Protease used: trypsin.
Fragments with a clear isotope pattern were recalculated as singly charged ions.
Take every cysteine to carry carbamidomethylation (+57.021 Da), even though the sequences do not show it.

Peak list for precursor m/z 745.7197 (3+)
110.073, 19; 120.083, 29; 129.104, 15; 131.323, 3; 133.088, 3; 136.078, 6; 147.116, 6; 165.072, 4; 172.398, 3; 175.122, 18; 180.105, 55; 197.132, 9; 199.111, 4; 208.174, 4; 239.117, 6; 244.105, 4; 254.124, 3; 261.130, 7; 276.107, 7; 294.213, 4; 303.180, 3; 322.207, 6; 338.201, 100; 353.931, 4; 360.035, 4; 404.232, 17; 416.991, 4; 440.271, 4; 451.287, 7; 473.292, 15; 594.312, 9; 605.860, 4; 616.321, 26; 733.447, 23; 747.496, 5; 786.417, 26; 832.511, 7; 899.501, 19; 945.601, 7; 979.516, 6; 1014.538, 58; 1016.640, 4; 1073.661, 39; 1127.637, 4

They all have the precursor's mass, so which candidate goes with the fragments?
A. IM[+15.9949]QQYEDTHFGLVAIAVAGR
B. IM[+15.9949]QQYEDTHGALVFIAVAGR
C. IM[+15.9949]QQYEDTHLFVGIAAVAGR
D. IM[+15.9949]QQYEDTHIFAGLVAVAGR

It's B: IM[+15.9949]QQYEDTHGALVFIAVAGR.

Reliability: probable
Labelled peaks: y1 = 175.122, y3 = 303.180, y5 = 473.292, y7 = 733.447, y8 = 832.511, y9 = 945.601, y10 = 1016.640, y11 = 1073.661, y12++ = 605.860, b2 = 261.130, y18-NH3++ = 979.516, b2-CH4SO = 197.132, b5-CH4SO = 616.321, Imm-H = 110.073, Imm-F = 120.083, Imm-Y = 136.078